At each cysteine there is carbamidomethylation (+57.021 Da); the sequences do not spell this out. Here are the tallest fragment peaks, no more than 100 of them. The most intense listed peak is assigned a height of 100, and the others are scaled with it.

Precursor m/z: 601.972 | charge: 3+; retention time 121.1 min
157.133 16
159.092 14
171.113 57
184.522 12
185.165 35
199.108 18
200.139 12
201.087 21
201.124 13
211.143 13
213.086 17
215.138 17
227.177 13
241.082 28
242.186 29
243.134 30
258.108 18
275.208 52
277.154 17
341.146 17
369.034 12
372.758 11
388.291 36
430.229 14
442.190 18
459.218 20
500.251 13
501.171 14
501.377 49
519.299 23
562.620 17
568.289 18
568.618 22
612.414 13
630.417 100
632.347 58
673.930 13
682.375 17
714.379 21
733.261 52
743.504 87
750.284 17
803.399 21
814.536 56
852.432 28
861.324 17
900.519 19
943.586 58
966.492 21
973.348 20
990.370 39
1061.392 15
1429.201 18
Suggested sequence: TPDQCMQEAIEILKK
Posterior probability: 99%
Lower-ranked matches: none found
Modifications: only the fixed ones | Formula: C76H130N20O26S2 | Intensity explained: 63% | Bonds covered: 11 of 14 | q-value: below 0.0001 | Source protein: DNA-directed RNA polymerase subunit alpha (rpoA, O66483)
Peak labels: 630.417: y5, 743.504: y6, 943.586: y8, 171.113: a2, 814.536: y7, 275.208: y2, 733.261: b6, 501.377: y4, 990.370: b8, 388.291: y3, 243.134: internal IE, 242.186: internal LK, 201.087: internal EA, 803.399: y13^2, 973.348: b8-17, 568.289: y14^3, 199.108: b2, 442.190: b4, 258.108: internal QE, 861.324: b7, 213.086: internal PD, 215.138: internal IE-28, 341.146: internal PDQ, 1061.392: b9, 227.177: internal IL, 612.414: y5-18

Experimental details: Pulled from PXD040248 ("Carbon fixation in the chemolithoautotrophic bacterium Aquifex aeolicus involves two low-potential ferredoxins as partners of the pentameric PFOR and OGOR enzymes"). The sample comes from Aquifex aeolicus. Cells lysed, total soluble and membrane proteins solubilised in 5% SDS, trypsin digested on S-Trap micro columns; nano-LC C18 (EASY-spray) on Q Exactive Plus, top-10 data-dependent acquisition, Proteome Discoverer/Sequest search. Sample details: strain: VF5; material: cells; medium: SME mineral medium with H2/CO2 and thiosulfate; time: late exponential phase; extract: soluble fraction. Proteins were proteolysed with trypsin. Fragmentation: HCD.